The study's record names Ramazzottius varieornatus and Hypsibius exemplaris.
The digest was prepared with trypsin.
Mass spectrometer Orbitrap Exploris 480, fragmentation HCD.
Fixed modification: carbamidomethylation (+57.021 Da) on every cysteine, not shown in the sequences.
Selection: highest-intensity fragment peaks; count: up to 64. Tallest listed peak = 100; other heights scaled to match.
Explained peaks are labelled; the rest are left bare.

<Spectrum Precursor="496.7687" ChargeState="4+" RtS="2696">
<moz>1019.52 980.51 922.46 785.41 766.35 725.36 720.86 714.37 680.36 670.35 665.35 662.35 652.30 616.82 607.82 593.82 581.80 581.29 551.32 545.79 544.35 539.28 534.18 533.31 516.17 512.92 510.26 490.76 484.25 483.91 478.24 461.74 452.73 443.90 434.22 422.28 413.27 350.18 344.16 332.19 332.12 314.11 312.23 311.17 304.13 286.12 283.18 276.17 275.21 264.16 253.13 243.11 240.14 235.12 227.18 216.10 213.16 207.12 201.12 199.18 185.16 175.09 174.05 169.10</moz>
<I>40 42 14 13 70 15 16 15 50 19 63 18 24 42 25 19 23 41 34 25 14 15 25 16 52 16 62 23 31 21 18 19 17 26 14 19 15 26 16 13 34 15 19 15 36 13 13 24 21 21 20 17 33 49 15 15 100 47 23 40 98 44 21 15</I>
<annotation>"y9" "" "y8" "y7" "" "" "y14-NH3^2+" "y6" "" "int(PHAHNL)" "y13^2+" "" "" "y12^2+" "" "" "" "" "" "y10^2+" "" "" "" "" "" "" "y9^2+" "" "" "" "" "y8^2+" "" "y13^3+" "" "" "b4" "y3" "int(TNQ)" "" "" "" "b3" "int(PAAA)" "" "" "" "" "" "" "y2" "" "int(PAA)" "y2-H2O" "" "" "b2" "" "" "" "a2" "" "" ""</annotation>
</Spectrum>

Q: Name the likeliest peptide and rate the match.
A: IVVTNQPAAAPHAHNLPHP - 99%

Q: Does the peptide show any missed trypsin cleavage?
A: No, none.

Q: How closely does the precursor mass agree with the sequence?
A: Against the calculated m/z of 496.7682, the error is +0.9 ppm.

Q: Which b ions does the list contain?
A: b2, b3 and b4.

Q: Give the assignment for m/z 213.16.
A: You are looking at b2 at m/z 213.16, which corresponds to the first 2 residues (IV), charge 1+.